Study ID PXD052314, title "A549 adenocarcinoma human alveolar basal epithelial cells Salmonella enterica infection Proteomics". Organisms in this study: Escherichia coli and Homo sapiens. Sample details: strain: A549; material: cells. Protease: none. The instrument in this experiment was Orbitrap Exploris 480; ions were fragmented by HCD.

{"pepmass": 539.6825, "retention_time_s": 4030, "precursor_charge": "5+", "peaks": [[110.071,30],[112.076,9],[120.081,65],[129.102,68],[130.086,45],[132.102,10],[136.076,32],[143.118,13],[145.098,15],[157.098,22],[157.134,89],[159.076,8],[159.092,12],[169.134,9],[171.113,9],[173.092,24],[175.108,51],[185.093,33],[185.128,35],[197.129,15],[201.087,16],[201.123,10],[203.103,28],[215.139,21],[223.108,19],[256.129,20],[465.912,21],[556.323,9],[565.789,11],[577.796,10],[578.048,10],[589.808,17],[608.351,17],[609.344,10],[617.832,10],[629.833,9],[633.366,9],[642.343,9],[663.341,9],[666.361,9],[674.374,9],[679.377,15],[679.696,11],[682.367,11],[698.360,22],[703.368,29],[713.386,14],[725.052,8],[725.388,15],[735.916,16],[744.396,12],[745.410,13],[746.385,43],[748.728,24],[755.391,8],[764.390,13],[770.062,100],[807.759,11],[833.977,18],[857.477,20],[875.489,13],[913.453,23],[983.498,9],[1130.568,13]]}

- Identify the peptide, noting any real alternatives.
  1) TTAIAEAWARLDHKFDLM[Oxidation]YAKRA (prob. 99%)

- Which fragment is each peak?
  y(5) 608.351, y(6) 755.391, y(8) 983.498, y(9) 1130.568, y(9)++ 565.789, y(10)++ 629.833, y(11)++ 698.360, y(11)+++ 465.912, y(16)+++ 679.696, y(17)+++ 703.368, y(18)+++ 746.385, y(19)+++ 770.062, y(20)+++ 807.759, b(2) 203.103, y(11)-CH4SO++ 666.361, b(2)-H2O 185.093, b(3)-H2O 256.129, a(2) 175.108, int TA-CO 145.098, int AI-CO 157.134, int TA 173.092, int AI 185.128, int AE 201.087, imm. H 110.071, imm. F 120.081, imm. Y 136.076, imm. W 159.092

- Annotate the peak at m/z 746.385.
  m/z 746.385 is labelled y(18)+++, which refers to the last 18 residues (EAWARLDHKFDLMYAKRA), charge 3+.

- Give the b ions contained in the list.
  b2.

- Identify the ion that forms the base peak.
  m/z 770.062 is labelled y(19)+++, which refers to the last 19 residues (AEAWARLDHKFDLMYAKRA), charge 3+.